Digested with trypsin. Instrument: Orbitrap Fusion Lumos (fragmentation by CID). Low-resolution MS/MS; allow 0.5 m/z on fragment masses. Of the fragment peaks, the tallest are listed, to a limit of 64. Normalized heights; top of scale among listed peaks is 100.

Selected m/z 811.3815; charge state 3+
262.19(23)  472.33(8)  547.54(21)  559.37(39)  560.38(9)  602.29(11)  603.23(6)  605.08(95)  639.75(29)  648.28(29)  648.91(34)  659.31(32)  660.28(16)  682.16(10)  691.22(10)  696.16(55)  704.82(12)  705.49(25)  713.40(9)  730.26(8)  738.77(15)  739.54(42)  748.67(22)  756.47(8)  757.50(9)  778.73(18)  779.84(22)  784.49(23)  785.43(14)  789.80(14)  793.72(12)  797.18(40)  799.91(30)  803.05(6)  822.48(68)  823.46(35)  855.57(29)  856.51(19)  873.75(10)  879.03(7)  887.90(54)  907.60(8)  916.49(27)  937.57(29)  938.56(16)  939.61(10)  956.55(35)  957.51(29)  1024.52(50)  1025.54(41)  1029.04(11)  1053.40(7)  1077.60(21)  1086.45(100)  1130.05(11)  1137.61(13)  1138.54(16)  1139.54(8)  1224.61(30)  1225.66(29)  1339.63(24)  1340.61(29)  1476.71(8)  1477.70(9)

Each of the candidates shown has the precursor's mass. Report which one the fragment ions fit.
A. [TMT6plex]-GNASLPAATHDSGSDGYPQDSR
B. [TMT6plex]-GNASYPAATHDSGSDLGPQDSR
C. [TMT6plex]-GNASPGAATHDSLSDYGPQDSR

Which one? C, [TMT6plex]-GNASPGAATHDSLSDYGPQDSR. The counts of b and y ions that match are 11 for A, 10 for B and 25 for C.

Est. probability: 99%
Labelled peaks:
ion	m/z
y2	262.19
y5	602.29
y6	659.31
y7	822.48
y9	1024.52
y10	1137.61
y11	1224.61
y12	1339.63
y13	1476.71
y13(2+)	738.77
y14(2+)	789.80
b3	472.33
b4	559.37
b6	713.40
b7	784.49
b8	855.57
b9	956.55
b10(2+)	547.54
b11(2+)	605.08
b12(2+)	648.28
b13(2+)	704.82
b14(2+)	748.67
b16(2+)	887.90
b20(2+)	1086.45
b13-H2O(2+)	696.16
b15-H2O(2+)	797.18
a7	756.47
y18(2+) or y8	937.57
b4 M+1	560.38
y6 M+1	660.28
b7 M+1	785.43
y7 M+1	823.46
b8 M+1	856.51
y9 M+1	1025.54
y11 M+1	1225.66